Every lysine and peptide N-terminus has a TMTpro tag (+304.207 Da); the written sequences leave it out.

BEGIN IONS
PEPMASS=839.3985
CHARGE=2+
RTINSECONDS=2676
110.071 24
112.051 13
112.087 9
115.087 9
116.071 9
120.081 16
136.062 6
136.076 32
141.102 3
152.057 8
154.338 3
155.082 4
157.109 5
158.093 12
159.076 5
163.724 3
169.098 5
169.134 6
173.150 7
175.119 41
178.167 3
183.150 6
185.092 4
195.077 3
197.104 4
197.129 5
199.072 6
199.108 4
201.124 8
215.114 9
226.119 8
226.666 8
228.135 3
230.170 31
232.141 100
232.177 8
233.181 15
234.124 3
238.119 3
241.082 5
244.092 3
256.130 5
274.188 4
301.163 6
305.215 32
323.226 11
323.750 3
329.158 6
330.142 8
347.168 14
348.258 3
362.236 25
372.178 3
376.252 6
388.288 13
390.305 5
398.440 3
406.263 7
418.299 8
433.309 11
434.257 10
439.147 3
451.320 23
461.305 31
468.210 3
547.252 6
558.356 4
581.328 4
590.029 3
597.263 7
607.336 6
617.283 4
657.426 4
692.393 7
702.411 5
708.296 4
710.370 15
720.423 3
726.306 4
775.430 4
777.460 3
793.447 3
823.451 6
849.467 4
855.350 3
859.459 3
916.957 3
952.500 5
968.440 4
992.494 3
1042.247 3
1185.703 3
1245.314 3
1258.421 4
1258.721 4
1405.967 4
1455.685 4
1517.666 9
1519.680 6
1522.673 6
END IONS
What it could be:
* EFELEESYN[Deamidated]GR: 0.99
Modifications: deamidation on N9 | Elemental formula: C67[13C]7H109N15[15N]2O27 | Calculated monoisotopic mass: 1676.7854 Da | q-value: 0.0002 | Protein: FK506-binding protein 15 (FKBP15, Q5T1M5) | Position in protein: 901-911 | Organism: Homo sapiens
Explained peaks:
y1 +R: 175.119
y2 +G: 232.141
y3 +N[Deamidated]: 347.168
y5 +SY: 597.263
y6 +E: 726.306
y7 +E: 855.350
y8 +L: 968.440
b1 +E: 434.257
b2 +F: 581.328
b3 +E: 710.370
b4 +L: 823.451
b5 +E: 952.500
y1-H2O: 157.109
y1-NH3: 158.093
y2-NH3: 215.114
y3-H2O: 329.158
y3-NH3: 330.142
y6-H2O: 708.296
a1: 406.263
int. ELE: 372.178
imm(R-NH3): 112.087
imm(F): 120.081
imm(Y): 136.076
tag ion: 305.215

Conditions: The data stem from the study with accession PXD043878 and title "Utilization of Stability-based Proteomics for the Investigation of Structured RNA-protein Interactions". This one is from Homo sapiens. Sample details: strain: LNCaP; material: nuclear lysate. The digesting enzyme was trypsin. For these measurements the instrument was Orbitrap Exploris 480 and fragmentation was done by HCD.